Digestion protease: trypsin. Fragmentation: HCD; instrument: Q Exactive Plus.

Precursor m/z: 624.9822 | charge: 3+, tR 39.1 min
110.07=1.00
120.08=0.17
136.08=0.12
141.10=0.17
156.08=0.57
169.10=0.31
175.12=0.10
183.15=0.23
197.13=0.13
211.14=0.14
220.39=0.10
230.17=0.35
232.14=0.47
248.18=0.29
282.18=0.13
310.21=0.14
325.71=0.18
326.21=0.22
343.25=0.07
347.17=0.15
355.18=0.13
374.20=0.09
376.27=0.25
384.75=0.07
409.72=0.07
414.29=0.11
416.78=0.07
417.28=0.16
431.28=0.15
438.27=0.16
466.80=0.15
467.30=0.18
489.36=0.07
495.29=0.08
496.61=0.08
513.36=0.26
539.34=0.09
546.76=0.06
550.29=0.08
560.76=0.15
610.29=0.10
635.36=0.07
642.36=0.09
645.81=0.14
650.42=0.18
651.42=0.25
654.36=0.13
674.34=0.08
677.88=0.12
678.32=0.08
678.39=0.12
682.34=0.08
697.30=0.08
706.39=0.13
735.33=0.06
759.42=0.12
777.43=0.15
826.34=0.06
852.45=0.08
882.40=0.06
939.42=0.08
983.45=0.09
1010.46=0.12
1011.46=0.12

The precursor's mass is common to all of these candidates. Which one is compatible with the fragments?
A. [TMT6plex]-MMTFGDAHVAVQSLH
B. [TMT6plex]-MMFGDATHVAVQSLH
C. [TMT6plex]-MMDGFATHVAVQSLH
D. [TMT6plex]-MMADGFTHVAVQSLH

D, sequence [TMT6plex]-MMADGFTHVAVQSLH.

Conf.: very high, 99%
Matched peaks:
Imm-H: 110.07
Imm-F: 120.08
y1: 156.08
tag ion: 230.17
b8^2: 560.76
b9^2: 610.29
b10^2: 645.81
y6: 654.36
b4: 678.32
y13-18^2: 682.34
b5: 735.33
b6: 882.40
b7: 983.45